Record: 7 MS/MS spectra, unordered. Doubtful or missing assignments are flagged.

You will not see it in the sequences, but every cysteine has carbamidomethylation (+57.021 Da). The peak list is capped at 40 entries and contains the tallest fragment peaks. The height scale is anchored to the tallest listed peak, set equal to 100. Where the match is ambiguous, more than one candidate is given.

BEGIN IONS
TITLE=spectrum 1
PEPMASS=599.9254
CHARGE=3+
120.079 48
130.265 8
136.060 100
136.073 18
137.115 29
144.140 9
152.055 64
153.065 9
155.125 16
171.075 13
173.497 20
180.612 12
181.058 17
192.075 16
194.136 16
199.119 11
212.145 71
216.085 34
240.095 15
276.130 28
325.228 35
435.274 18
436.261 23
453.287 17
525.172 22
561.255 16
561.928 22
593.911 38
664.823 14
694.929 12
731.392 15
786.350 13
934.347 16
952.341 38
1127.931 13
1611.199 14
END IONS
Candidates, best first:
- QSSS[Phospho]SR[Label:13C(6)15N(4)]DDNMFQIGK[Label:13C(6)15N(2)]: 35%
- QSS[Phospho]SSR[Label:13C(6)15N(4)]DDNMFQIGK[Label:13C(6)15N(2)]: 30%
- QS[Phospho]SSSR[Label:13C(6)15N(4)]DDNMFQIGK[Label:13C(6)15N(2)]: 25%
- QSSSS[Phospho]R[Label:13C(6)15N(4)]DDNMFQIGK[Label:13C(6)15N(2)]: 5%
Marked peaks, assuming the first:
- imm F, 120.079
- y1-H2O, 137.115
- y1, 155.125
- y2-H2O, 194.136
- y2, 212.145
- y3, 325.228
- y4-H2O, 435.274
- y4-NH3, 436.261
- y4, 453.287
- b9-H2O++, 525.172
- p-H2O+++, 593.911
- y11++, 664.823
- y6, 731.392
- y14-H3PO4++, 786.350

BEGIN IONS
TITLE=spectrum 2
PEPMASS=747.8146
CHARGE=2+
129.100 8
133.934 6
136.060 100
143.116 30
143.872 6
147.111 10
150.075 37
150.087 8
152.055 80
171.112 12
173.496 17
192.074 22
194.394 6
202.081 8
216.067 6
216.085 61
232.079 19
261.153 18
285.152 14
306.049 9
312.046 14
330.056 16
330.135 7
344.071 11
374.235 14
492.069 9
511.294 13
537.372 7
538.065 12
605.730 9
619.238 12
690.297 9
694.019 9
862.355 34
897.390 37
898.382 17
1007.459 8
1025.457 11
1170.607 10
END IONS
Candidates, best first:
- GLNSQSS[Phospho]DDHLNK: 60%
- GLNSQS[Phospho]SDDHLNK: 35%
Marked peaks, assuming the first:
- y1-H2O, 129.100
- a2, 143.116
- y1, 147.111
- b2, 171.112
- y2, 261.153
- b3, 285.152
- NSQ internal, 330.135
- y3, 374.235
- y4, 511.294
- y10++, 605.730
- y8-H3PO4, 897.390
- y8-H3PO4 M+1, 898.382
- y9-H3PO4, 1025.457

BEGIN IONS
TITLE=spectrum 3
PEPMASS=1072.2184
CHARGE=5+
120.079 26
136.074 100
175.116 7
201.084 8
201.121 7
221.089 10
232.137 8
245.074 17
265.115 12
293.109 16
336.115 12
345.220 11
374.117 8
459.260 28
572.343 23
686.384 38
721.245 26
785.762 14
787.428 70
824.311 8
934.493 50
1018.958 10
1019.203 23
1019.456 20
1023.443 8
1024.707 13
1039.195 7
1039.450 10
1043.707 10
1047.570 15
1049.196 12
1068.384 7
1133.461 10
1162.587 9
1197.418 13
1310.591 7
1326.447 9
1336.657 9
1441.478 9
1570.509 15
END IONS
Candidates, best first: unidentified

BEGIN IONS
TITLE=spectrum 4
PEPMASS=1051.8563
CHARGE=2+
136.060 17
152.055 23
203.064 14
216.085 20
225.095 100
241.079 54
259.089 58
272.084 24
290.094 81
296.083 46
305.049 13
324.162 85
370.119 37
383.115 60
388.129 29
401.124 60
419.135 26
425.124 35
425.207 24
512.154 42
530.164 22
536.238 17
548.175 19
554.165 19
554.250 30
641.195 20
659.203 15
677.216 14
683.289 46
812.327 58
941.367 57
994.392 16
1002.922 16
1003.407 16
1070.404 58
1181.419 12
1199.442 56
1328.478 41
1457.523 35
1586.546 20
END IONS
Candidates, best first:
- SHVTEEEEEEEEEES[Phospho]DS: 95%
Marked peaks:
- y2-H2O, 203.064
- b2, 225.095
- EE-H2O internal, 241.079
- EE internal, 259.089
- y3-H3PO4, 290.094
- b3, 324.162
- EEE-H2O internal, 370.119
- EEE internal, 388.129
- y4-H3PO4, 419.135
- b4, 425.207
- b5-H2O, 536.238
- y5-H3PO4, 548.175
- b5, 554.250
- y6-H3PO4, 677.216
- b6, 683.289
- b7, 812.327
- b8, 941.367
- b9, 1070.404
- b10-H2O, 1181.419
- b10, 1199.442
- b11, 1328.478
- b12, 1457.523
- b13, 1586.546

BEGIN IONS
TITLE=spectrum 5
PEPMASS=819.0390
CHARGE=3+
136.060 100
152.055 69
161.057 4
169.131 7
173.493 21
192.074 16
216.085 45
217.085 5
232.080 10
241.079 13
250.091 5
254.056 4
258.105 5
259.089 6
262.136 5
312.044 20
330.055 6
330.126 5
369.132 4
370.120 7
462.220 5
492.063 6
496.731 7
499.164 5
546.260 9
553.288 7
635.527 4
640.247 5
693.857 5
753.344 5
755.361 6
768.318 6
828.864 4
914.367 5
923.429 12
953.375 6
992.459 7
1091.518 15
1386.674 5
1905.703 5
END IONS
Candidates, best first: no peptide assigned

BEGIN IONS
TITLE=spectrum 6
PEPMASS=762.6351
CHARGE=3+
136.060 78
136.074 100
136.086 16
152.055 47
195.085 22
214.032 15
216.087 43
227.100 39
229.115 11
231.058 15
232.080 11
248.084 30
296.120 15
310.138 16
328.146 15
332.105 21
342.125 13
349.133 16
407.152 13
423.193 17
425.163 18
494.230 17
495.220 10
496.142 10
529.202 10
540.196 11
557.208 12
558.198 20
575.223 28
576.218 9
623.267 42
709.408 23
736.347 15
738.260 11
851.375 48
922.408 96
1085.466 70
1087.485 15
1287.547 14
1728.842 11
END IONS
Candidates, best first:
- GHLDAELDAYMAQT[Phospho]DPETND: 99%
Marked peaks:
- imm Y, 136.074
- b2, 195.085
- PE internal, 227.100
- LD internal, 229.115
- y2-NH3, 231.058
- y2, 248.084
- PET-H2O internal, 310.138
- PET internal, 328.146
- y3-NH3, 332.105
- DPE internal, 342.125
- y3, 349.133
- b4, 423.193
- b5, 494.230
- AQT[Phospho]D internal, 496.142
- y5-H2O, 557.208
- y5-NH3, 558.198
- y5, 575.223
- y5 M+1, 576.218
- b6, 623.267
- b7, 736.347
- b8, 851.375
- b9, 922.408
- b10, 1085.466
- b12, 1287.547

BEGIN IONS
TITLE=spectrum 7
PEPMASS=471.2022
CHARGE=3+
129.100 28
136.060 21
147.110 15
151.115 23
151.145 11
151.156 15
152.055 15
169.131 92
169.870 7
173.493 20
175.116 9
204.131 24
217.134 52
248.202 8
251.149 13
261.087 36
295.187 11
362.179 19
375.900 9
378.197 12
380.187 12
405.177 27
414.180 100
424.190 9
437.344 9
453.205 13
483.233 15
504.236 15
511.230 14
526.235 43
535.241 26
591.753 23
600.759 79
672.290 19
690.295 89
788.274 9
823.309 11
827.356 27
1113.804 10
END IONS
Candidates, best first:
- LMELHGEGS[Phospho]SSGK: 95%
Marked peaks:
- y1-H2O, 129.100
- y1, 147.110
- y2, 204.131
- a2, 217.134
- LH internal, 251.149
- ME internal, 261.087
- ELH-H2O internal, 362.179
- y4, 378.197
- ELH internal, 380.187
- y9-H3PO4++, 414.180
- y6-H3PO4, 504.236
- MELH internal, 511.230
- y11-H3PO4++, 535.241
- y12-H3PO4++, 600.759
- y8-H3PO4, 690.295
- y8, 788.274
- y9-H3PO4, 827.356

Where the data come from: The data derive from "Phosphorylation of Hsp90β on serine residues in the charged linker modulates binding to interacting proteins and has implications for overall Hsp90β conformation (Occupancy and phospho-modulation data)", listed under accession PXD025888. Biological source: Homo sapiens. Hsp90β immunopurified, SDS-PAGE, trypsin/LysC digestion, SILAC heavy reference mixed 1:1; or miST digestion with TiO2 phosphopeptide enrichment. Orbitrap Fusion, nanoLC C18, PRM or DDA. Spectra were acquired on Orbitrap Fusion.